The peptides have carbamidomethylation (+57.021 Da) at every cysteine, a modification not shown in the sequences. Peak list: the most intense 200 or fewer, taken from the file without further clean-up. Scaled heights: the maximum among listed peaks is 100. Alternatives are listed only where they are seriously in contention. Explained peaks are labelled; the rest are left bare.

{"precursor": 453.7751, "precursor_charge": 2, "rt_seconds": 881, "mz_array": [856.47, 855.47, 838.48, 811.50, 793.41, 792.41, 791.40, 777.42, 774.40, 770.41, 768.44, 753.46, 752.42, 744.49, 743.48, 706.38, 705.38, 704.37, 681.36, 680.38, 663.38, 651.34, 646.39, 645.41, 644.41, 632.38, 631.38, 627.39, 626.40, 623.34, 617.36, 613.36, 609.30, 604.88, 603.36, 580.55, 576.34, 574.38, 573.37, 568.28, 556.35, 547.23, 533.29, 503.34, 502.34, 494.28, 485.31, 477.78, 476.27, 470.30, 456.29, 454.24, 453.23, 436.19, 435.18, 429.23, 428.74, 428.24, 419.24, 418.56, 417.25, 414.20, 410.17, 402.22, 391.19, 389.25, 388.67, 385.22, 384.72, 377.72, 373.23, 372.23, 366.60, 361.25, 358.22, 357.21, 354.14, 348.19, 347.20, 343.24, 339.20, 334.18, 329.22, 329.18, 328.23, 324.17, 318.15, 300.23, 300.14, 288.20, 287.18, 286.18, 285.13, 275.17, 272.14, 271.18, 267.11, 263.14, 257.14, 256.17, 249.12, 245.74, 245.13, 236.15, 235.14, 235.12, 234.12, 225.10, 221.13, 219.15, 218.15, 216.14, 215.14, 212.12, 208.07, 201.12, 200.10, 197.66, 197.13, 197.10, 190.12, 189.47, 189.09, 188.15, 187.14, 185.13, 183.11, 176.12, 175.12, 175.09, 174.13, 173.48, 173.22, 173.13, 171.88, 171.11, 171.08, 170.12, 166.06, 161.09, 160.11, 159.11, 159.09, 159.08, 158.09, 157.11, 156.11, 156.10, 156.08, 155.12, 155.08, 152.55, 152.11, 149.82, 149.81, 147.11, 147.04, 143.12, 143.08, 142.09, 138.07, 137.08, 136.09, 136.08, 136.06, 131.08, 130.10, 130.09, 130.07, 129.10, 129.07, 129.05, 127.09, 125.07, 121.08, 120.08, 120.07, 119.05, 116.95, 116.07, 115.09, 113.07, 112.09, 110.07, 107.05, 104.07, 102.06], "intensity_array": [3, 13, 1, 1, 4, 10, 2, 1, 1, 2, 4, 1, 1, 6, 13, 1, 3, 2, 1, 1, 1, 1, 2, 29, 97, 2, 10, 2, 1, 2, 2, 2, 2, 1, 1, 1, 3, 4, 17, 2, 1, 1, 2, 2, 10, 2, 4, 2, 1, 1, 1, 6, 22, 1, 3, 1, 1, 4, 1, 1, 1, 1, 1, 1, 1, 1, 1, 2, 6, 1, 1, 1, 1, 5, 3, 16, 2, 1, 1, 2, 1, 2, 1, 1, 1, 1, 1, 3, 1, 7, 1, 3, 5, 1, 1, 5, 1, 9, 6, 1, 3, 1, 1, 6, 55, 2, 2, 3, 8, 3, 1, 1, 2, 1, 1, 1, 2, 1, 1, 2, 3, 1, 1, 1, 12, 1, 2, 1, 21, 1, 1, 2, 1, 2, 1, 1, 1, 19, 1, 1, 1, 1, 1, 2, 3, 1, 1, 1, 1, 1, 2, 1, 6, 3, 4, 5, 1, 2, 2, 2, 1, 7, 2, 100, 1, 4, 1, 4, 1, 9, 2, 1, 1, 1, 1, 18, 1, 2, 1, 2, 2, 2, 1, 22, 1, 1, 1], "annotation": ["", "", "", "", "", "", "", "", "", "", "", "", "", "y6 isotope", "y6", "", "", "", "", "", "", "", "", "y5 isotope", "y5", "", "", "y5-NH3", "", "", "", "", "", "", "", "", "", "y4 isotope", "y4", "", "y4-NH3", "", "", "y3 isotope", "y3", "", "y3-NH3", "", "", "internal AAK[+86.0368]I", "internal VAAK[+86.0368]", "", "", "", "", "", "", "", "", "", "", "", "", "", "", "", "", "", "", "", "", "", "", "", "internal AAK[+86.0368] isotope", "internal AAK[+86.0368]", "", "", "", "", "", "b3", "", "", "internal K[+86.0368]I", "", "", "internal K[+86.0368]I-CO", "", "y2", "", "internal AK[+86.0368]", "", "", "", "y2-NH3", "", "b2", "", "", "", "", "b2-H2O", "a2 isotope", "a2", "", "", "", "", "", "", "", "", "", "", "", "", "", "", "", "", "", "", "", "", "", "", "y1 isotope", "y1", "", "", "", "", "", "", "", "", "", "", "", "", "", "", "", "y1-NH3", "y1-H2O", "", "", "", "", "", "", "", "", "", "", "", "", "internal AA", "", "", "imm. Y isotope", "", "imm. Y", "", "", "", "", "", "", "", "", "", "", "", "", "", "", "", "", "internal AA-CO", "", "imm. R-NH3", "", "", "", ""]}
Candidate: YVAAK[+86.0368]IR 90%
Mods: hydroxyisobutyrylation on K5
Elemental formula: C42H71N11O11
Mass error: +2.4 ppm
Bond coverage: 6 of 6
From protein: Prolyl endopeptidase-like (Prepl, Q8C167)
Position in protein: 167-173
Taxon: Mus musculus
Measured neutral mass: 905.536 Da
Stretches of unproven order: none

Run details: The sample comes from Mus musculus. Brain tissue lysed in 8 M urea, reduced, alkylated, trypsin digested; lactylpeptides enriched with pan anti-lactyllysine antibody beads; nanoLC (EASY-nLC 1000, 15 cm C18) on Q Exactive Plus, DDA top 12. The digest was prepared with trypsin. The fragmentation method was HCD, and the measurements were made on Q Exactive Plus.